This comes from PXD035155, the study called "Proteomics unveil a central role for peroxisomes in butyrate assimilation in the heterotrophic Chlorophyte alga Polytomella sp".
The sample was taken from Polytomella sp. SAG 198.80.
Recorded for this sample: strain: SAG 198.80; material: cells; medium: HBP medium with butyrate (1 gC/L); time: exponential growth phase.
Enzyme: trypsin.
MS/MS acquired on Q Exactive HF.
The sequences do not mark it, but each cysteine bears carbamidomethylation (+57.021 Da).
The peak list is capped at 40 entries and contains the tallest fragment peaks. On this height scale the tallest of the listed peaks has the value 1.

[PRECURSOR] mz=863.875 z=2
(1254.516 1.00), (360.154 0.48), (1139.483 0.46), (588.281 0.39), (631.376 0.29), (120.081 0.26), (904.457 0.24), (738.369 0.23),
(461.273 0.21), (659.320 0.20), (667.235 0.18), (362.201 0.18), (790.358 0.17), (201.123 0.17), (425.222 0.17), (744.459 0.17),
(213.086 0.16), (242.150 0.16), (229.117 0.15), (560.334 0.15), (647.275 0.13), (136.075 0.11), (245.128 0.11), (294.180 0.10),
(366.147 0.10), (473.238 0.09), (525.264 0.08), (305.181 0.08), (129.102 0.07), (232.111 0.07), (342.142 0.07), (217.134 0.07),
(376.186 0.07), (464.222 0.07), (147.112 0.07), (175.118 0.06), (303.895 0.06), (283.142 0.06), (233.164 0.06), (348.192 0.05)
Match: DPFIDGEYMAYMFK
ID confidence: near certain
PTMs: none; Backbone bonds with an ion: 9 of 13; Observed mass: 1725.735 Da; Cleavage: one end was not made by the enzyme
Annotated peaks:
imm(F) 120.081
y1-H2O 129.102
imm(Y) 136.075
y1 147.112
int. ID-CO 201.123
b2 213.086
int. PF-CO 217.134
int. ID 229.117
int. PF 245.128
y2 294.180
b3-H2O 342.142
b3 360.154
int. YMA 366.147
int. FID 376.186
y3 425.222
b4 473.238
y4 588.281
y5 659.320
y6 790.358
y10 1254.516